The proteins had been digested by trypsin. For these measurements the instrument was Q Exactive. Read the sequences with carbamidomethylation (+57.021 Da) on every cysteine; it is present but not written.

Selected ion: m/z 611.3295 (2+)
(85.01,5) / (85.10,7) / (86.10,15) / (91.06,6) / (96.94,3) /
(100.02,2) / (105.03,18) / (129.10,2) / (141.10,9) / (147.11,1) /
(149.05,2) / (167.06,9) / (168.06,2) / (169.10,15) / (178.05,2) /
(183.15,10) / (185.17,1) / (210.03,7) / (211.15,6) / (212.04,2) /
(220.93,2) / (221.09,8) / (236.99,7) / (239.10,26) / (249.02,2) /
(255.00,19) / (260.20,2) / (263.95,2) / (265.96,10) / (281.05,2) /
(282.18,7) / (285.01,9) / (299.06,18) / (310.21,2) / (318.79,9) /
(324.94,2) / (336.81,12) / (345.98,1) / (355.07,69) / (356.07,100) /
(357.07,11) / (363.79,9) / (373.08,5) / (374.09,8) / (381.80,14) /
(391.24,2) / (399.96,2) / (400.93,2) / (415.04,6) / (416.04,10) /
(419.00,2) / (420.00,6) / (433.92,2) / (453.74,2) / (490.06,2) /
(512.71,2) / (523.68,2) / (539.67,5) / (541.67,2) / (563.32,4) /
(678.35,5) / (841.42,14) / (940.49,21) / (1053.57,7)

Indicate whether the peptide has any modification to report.
No modification to report.

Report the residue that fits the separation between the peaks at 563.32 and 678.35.
Gap: 115.03 | Match: aspartate (D) | Residue mass: 115.03

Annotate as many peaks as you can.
{"940.49": "y8", "169.10": "b2", "86.10": "immonium L/I", "841.42": "y7", "141.10": "a2", "282.18": "b3", "1053.57": "y9", "678.35": "y6", "563.32": "y5", "129.10": "y1-H2O", "391.24": "y3", "260.20": "y2", "147.11": "y1"}

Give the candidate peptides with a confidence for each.
APIVYDATMLK
Assignment confidence: very high, 99%
Alternatives: none

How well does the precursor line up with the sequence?
Since the calculated m/z is 611.3310, the error works out to -2.5 ppm.

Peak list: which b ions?
b2 and b3.